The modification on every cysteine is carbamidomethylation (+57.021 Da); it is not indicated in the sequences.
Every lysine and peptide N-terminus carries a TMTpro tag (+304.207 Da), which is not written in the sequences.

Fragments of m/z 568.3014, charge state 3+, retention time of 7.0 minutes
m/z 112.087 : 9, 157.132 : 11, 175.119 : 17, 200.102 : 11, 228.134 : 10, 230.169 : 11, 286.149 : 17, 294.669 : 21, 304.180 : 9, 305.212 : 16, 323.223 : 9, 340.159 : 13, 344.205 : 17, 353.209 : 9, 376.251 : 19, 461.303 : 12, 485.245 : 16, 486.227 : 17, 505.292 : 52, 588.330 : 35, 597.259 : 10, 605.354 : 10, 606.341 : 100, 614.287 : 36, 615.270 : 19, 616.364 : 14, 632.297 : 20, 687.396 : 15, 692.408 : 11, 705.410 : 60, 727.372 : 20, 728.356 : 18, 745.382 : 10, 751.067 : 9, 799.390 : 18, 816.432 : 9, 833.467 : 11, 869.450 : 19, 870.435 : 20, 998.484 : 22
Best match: not identified

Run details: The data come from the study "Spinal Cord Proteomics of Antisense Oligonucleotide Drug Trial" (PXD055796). The sample comes from Homo sapiens. The sample: run type: fraction series; material: spinal cord tissue; extract: high-pH reversed-phase peptide fraction; fraction: 55. The proteins underwent trypsin digestion. The mass spectrometer used was Orbitrap Astral, with HCD as the fragmentation method.